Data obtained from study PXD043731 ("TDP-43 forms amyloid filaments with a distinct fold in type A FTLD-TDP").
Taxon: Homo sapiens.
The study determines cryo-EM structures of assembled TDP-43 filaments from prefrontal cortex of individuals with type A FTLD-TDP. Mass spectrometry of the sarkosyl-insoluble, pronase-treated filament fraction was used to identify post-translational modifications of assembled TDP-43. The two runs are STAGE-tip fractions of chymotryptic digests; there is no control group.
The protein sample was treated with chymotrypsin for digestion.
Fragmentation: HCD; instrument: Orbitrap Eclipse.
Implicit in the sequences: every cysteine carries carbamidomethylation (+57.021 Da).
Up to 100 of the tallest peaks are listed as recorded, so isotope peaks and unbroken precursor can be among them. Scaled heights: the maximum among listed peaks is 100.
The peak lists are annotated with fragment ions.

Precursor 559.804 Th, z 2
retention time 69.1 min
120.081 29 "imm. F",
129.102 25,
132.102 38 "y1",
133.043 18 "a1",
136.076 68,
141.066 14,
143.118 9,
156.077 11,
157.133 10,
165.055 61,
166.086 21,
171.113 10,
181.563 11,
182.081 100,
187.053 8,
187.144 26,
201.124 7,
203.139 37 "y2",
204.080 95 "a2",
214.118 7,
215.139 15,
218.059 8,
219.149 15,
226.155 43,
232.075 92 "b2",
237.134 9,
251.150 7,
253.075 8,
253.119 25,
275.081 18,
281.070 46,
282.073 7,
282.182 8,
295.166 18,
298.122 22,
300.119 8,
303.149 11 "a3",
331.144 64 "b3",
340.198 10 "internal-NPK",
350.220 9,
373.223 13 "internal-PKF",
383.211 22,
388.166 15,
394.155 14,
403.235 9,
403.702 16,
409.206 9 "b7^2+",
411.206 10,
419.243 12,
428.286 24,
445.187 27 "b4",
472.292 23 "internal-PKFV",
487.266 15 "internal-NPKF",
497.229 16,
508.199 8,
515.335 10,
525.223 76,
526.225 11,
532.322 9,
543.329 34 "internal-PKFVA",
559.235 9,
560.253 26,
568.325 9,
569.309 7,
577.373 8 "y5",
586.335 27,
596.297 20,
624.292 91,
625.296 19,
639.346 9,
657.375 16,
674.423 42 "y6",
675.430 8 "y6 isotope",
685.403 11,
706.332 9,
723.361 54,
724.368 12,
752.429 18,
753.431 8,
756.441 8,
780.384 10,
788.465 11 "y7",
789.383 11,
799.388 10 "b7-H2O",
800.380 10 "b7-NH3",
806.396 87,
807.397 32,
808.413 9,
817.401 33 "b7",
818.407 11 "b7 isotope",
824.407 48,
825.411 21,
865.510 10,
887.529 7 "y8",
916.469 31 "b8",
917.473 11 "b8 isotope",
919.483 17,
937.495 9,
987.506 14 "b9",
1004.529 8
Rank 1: CAVNPKFVAL
P(correct): 0.99
Modified residues: only the fixed ones
Formula: C51H83N13O13S
Calculated monoisotopic mass: 1117.5954 Da
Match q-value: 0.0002
Taxon: Homo sapiens
Measured neutral mass: 1117.593 Da
Order taken from the database: C1-A2, K6-F7